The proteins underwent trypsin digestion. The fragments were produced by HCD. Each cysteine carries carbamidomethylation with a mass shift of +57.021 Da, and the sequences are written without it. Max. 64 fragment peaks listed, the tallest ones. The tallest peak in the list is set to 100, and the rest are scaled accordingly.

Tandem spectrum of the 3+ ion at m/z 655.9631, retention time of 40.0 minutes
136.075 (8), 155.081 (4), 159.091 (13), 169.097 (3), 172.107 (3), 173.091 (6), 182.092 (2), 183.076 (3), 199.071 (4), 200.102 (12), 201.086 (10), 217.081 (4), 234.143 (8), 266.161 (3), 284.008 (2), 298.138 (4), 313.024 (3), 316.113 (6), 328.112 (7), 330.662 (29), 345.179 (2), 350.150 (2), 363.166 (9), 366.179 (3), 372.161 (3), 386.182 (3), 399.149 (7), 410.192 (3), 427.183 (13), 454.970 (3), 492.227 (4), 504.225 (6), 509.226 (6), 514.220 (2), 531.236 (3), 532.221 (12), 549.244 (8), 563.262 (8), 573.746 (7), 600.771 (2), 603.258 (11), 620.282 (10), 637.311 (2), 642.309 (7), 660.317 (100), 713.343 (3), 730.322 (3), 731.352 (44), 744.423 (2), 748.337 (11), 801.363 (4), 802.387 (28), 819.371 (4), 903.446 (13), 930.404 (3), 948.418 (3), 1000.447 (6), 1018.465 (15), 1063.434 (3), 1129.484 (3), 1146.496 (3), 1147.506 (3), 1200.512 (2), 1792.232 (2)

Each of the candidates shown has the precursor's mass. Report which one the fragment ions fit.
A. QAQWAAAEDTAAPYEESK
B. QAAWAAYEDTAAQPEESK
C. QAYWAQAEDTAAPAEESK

Choose C, QAYWAQAEDTAAPAEESK.

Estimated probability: 0.99
Fragment ions: y(2) (234.143), y(4) (492.227), y(5) (563.262), y(6) (660.317), y(6)²⁺ (330.662), y(7) (731.352), y(7)²⁺ (366.179), y(8) (802.387), y(9) (903.446), y(10) (1018.465), y(11) (1147.506), b(2) (200.102), b(3) (363.166), b(4) (549.244), b(5) (620.282), b(6) (748.337), b(7) (819.371), b(8) (948.418), b(9) (1063.434), y(3)-H2O (345.179), y(3)-H2O²⁺ (173.091), y(6)-H2O (642.309), y(7)-H2O (713.343), y(10)-H2O (1000.447), y(11)-H2O (1129.484), y(12)-H2O²⁺ (600.771), b(2)-H2O (182.092), b(2)-NH3 (183.076), b(4)-H2O (531.236), b(4)-NH3 (532.221), b(5)-NH3 (603.258), b(6)-H2O (730.322), b(7)-H2O (801.363), b(8)-H2O (930.404), a(2) (172.107), AP internal (169.097), DT-H2O internal (199.071), AE internal (201.086), DT internal (217.081), PAE internal (298.138), AED internal (316.113), YW internal (350.150), WAQ internal (386.182), PAEE internal (427.183), Y immonium (136.075), W immonium (159.091)